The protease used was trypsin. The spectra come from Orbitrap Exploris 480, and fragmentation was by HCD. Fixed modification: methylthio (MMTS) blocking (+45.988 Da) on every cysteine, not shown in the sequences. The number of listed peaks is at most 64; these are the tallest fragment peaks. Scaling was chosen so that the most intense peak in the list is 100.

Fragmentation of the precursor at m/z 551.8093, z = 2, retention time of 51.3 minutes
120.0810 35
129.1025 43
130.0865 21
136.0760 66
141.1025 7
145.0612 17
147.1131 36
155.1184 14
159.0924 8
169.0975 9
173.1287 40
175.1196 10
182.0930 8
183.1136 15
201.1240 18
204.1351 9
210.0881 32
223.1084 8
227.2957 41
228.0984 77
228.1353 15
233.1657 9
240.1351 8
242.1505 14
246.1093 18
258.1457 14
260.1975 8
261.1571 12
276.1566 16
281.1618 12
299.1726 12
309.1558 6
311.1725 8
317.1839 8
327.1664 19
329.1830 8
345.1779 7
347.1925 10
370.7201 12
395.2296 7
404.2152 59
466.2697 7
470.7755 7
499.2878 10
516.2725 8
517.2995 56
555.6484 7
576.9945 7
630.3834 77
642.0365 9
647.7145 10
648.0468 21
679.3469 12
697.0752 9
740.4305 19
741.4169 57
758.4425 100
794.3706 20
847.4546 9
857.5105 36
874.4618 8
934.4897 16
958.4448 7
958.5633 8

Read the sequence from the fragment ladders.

Precursor m/z 551.8093, charge 2+, neutral mass 1101.604 Da.

y ladder, starting at 19.018 for water plus a proton, read from the C-terminus:
y1 147.1131: +128.0953 = K
y2 276.1566: +129.0435 = E
y3 347.1925: +71.0359 = A
y4 404.2152: +57.0227 = G
y5 517.2995: +113.0843 = L/I
y6 630.3834: +113.0839 = L/I
y7 758.4425: +128.0591 = Q
y8 857.5105: +99.0680 = V
y9 958.5633: +101.0528 = T
From the last y ion to the whole peptide (MH+): 144.05 = possibly G + S

Take a proton (1.007) as the start and read the b series from the N-terminus:
b2 145.0612: +144.0539 = possibly G + S
b3 246.1093: +101.0481 = T
b4 345.1779: +99.0686 = V

That gives [144.0539]TVQLLGAEK; these steps do not settle the rest. Mass does not tell L from I, so L stands for either.

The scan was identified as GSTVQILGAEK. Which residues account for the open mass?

The gap of 144.0539 is GS, calculated 144.053.
Whole peptide: calculated 1101.603 Da, measured 1101.604.

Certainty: confident, 99%
Assigned peaks:
758.4425: y7
228.0984: b3-H2O
630.3834: y6
404.2152: y4
741.4169: y7-NH3
517.2995: y5
129.1025: y1-H2O
173.1287: int(TV-CO)
147.1131: y1
857.5105: y8
130.0865: y1-NH3
327.1664: b4-H2O
740.4305: y7-H2O
201.1240: int(TV)
246.1093: b3
145.0612: b2
276.1566: y2
183.1136: int(TV-H2O)
228.1353: int(VQ)
258.1457: y2-H2O
242.1505: int(QI)
370.7201: y7-H2O^2+
347.1925: y3
499.2878: y5-H2O
329.1830: y3-H2O
958.5633: y9
317.1839: a4
345.1779: b4
470.7755: y9-H2O^2+